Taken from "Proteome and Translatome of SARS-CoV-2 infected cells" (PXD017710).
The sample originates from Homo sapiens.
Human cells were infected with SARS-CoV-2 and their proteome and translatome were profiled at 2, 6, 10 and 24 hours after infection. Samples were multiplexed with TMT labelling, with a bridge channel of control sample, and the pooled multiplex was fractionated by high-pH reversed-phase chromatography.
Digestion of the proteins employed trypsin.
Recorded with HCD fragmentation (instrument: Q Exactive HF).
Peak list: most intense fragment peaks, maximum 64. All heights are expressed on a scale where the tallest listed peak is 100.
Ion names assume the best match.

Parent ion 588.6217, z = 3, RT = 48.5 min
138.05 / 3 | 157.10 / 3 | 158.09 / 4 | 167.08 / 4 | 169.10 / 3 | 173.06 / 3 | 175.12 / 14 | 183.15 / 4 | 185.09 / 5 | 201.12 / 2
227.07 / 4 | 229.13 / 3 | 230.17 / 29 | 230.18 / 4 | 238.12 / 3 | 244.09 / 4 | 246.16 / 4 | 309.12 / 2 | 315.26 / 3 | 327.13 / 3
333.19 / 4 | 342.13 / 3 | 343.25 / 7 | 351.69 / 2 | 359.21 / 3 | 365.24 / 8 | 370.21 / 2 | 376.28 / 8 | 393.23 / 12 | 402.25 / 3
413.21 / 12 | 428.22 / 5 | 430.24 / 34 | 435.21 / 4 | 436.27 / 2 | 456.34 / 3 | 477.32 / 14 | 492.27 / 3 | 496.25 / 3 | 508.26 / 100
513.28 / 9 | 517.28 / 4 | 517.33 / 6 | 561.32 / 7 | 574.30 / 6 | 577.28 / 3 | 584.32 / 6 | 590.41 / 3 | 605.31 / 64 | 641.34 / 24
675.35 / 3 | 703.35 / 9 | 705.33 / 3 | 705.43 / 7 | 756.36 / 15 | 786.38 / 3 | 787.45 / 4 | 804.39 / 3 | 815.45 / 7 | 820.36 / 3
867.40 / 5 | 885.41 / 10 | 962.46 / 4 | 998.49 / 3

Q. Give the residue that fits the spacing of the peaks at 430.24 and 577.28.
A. The separation is 147.04, consistent with methionine (M) with oxidation at residue mass 147.04.

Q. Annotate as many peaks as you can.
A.
175.12 y1
246.16 y2
333.19 y3
430.24 y4
577.28 y5
705.33 y7
820.36 y8
393.23 b1
508.26 b2
605.31 b3
815.45 b5
158.09 y1-NH3
229.13 y2-NH3
413.21 y4-NH3
513.28 y5-CH4SO
584.32 y6-CH4SO
641.34 y7-CH4SO
756.36 y8-CH4SO
885.41 y9-CH4SO
998.49 y10-CH4SO
365.24 a1
787.45 a5
157.10 PS-CO internal
167.08 PS-H2O internal
173.06 DG internal
185.09 PS internal
244.09 DGA internal
230.17 cleaved tag

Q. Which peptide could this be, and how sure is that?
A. (tmt)-YDPPLEDGAM(ox)PSAR (99%)

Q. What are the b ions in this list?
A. b1, b2, b3 and b5.